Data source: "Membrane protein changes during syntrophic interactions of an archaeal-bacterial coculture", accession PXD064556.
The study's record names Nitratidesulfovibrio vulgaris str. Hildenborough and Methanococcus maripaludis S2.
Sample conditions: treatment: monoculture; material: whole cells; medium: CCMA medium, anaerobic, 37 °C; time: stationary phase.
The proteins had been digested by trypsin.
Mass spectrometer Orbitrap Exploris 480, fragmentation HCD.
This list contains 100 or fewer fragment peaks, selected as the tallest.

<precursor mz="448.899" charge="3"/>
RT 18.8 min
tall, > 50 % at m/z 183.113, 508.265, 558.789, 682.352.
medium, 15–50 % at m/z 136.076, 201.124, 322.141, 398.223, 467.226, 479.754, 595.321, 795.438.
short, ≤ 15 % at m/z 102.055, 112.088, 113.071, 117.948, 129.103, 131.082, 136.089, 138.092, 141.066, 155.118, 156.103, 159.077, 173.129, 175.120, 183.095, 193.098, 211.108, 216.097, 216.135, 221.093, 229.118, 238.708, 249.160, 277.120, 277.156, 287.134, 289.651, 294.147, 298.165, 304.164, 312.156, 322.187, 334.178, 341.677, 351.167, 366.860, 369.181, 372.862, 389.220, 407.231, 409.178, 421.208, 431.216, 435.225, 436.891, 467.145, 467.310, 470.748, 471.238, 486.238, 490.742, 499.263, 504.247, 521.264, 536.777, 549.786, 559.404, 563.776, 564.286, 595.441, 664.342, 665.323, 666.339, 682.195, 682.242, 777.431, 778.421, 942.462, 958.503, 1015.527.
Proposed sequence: EVTGYISKYER
Reliability: 99%
Next best: none in contention
Modifications: none | Calculated mass: 1343.6721 Da | Cleavages seen: 9 of 10 | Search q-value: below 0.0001 | Source protein: Small ribosomal subunit protein uS17 (rps17, Q6LXE4) | Taxon: Methanococcus maripaludis | Observed mass: 1343.675 Da | Order not fixed by the main ion series: E1-V2
Assigned peaks: 102.055 = a1 | 112.088 = imm(R-NH3) | 131.082 = internal TG-CO | 136.076 = imm(Y) | 141.066 = internal TG-H2O | 159.077 = internal TG | 175.120 = y1 | 193.098 = internal GY-CO | 201.124 = a2 | 211.108 = b2-H2O | 216.135 = internal SK | 221.093 = internal GY | 229.118 = b2 | 249.160 = internal YI-CO | 277.156 = internal YI | 287.134 = y2-NH3 | 289.651 = y4-NH3²⁺ | 298.165 = y4²⁺ | 304.164 = y2 | 312.156 = b3-H2O | 322.141 = internal TGY | 334.178 = internal GYI | 341.677 = y5²⁺ | 369.181 = b4-H2O | 372.862 = y9³⁺ | 389.220 = y6-H2O²⁺ | 398.223 = y6²⁺ | 421.208 = internal KYE | 435.225 = internal TGYI | 467.226 = y3 | 470.748 = y7-H2O²⁺ | 471.238 = y7-NH3²⁺ | 479.754 = y7²⁺ | 499.263 = y8-H2O²⁺ | 508.265 = y8²⁺ | 521.264 = b9²⁺ | 549.786 = y9-H2O²⁺ | 558.789 = y9²⁺ | 595.321 = y4 | 664.342 = y5-H2O | 665.323 = y5-NH3 | 682.352 = y5 | 777.431 = y6-H2O | 795.438 = y6 | 958.503 = y7 | 1015.527 = y8